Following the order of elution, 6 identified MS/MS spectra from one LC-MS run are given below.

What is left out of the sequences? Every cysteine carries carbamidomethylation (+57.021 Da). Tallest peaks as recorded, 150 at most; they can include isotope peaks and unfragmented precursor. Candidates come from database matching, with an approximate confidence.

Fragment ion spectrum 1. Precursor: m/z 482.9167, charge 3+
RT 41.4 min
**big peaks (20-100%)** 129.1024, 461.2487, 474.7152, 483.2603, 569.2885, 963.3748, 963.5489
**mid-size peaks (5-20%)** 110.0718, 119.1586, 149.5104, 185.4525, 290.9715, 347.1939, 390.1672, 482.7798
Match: ARSQLHLDESYK (90%)
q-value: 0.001
Neutral mass: 1445.728 Da
What each peak is:
347.1939 → b6++
461.2487 → b8++
569.2885 → b10++
129.1024 → y1-H2O+
110.0718 → immonium H

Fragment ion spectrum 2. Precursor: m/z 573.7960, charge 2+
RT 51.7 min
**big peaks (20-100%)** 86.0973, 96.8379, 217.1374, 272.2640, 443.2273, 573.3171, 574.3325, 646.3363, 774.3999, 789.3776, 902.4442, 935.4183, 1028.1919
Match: IMQQLAEEGK (90%)
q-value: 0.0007
Neutral mass: 1145.577 Da
What each peak is:
646.3363 → y6+
774.3999 → y7+
902.4442 → y8+
443.2273 → y8-NH3++
217.1374 → a2+
86.0973 → immonium L/I

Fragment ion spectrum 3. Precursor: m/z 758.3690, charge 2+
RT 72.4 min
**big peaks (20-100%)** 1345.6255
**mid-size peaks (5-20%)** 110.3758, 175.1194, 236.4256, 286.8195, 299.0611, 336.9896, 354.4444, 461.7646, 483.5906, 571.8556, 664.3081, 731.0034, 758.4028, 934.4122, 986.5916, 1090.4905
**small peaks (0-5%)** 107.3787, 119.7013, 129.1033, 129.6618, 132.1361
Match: AVPGTGVDTADDLER (90%)
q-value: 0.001
Neutral mass: 1514.723 Da
What each peak is:
175.1194 → y1+
934.4122 → y8+
1090.4905 → y10+
1345.6255 → y13+
664.3081 → y13-H2O++

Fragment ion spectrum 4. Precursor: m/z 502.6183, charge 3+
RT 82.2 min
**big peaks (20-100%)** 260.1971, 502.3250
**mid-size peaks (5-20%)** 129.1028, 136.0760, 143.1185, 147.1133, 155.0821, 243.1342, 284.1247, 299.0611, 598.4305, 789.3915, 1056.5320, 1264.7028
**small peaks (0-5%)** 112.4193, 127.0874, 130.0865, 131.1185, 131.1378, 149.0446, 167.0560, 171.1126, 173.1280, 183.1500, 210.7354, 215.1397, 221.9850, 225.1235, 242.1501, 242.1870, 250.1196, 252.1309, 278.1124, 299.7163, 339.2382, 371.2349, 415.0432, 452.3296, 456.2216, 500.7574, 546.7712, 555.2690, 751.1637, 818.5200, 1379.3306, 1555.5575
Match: IQPGEYGYPLKLK (90%)
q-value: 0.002
Neutral mass: 1504.833 Da
What each peak is:
147.1133 → y1+
260.1971 → y2+
598.4305 → y5+
299.7163 → y5++
818.5200 → y7+
1264.7028 → y11+
242.1501 → b2+
129.1028 → y1-H2O+
130.0865 → y1-NH3+
242.1870 → y2-H2O+
225.1235 → b2-NH3+
284.1247 → PGE internal
339.2382 → PLK internal
136.0760 → immonium Y

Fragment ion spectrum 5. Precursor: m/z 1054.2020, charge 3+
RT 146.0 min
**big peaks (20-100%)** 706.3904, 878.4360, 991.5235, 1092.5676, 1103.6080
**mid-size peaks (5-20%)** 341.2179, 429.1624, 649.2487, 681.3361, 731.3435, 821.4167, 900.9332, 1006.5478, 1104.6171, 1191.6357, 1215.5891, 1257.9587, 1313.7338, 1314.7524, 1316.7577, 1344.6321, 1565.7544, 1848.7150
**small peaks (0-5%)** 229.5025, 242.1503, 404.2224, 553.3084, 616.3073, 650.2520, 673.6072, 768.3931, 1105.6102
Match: QLVYEGLDSLNEFGYAAVVTLGDPALYSR (90%)
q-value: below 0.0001
Neutral mass: 3159.584 Da
What each peak is:
706.3904 → y6+
821.4167 → y7+
878.4360 → y8+
991.5235 → y9+
1092.5676 → y10+
1191.6357 → y11+
242.1503 → b2+
341.2179 → b3+
1565.7544 → b14+
616.3073 → b5-NH3+
1215.5891 → b11-NH3+
1344.6321 → b12-NH3+

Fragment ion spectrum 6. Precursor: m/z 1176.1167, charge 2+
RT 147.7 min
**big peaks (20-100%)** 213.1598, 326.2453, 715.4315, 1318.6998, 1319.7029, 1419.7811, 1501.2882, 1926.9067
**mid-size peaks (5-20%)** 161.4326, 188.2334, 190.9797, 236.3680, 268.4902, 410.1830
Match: VILVNDDYTPMEFVIDVLQK (90%)
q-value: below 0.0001
Neutral mass: 2350.219 Da
What each peak is:
715.4315 → y6+
1318.6998 → y11+
1926.9067 → y16+
213.1598 → b2+
326.2453 → b3+
1319.7029 → y11+ M+1

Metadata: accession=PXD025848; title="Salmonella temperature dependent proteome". Sample: Salmonella enterica subsp. enterica serovar Typhimurium str. 14028S. The sample: strain: 14028s (NCTC 12023); genotype: wild type; material: whole cell lysate; treatment: growth temperature 20 °C; medium: LB medium. The proteins had been digested by trypsin. The measurements were made on Q Exactive.